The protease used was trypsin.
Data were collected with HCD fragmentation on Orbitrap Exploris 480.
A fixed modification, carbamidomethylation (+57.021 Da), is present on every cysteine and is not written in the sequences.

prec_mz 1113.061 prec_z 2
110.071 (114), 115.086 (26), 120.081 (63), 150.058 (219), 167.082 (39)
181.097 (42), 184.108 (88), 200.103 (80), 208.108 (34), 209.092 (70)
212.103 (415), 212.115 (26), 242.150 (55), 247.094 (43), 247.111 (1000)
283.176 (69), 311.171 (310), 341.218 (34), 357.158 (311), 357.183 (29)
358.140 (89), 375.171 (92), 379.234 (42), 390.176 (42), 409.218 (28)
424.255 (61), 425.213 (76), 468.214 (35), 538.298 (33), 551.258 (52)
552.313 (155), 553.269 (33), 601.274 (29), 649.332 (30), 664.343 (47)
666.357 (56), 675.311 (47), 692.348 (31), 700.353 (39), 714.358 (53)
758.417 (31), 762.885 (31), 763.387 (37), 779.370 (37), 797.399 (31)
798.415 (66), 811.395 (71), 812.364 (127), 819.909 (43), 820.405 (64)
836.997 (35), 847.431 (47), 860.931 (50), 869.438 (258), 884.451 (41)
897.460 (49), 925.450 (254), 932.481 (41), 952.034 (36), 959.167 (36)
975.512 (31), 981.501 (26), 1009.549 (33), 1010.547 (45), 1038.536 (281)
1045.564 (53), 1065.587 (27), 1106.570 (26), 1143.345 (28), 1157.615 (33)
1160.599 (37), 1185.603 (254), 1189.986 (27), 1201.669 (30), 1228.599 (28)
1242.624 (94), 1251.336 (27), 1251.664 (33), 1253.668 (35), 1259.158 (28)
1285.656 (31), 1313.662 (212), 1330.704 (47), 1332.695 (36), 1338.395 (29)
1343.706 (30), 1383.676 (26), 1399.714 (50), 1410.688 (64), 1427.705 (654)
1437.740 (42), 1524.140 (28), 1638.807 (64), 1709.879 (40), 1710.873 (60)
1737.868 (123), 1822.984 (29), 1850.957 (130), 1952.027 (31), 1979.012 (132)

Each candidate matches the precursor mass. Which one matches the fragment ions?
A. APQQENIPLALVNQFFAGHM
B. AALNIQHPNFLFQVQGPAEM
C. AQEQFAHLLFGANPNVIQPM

Candidate C, AQEQFAHLLFGANPNVIQPM. The counts of b and y ions that match are 3 for A, 3 for B and 21 for C.

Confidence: 99%
Ions assigned:
- y2, 247.111
- b13, 1427.705
- internal-NP, 212.103
- y3-H2O, 357.158
- internal-PNV, 311.171
- b9, 1038.536
- b16²⁺, 869.438
- b10, 1185.603
- b8, 925.450
- y1, 150.058
- b12, 1313.662
- internal-PNVIQ, 552.313
- b18, 1979.012
- b17, 1850.957
- b7, 812.364
- b16, 1737.868
- immonium H, 110.071
- b11, 1242.624
- y3, 375.171
- y3-NH3, 358.140
- internal-NP-CO, 184.108
- b2, 200.103
- internal-NPNV, 425.213
- b15-NH3²⁺, 811.395
- y7, 798.415
- b15, 1638.807
- b15²⁺ 13C, 820.405
- b13-NH3, 1410.688
- immonium F, 120.081
- internal-PNVI, 424.255
- a16 13C, 1710.873
- internal-IQ, 242.150
- b13²⁺, 714.358
- b16-NH3²⁺, 860.931
- a13, 1399.714
- a8, 897.460
- b6, 675.311
- a9, 1010.547
- b15²⁺, 819.909
- internal-FGAN, 390.176
- a16, 1709.879
- b14²⁺ 13C, 763.387
- internal-VIQ, 341.218
- a10, 1157.615
- b14²⁺, 762.885
- b18-NH3²⁺, 981.501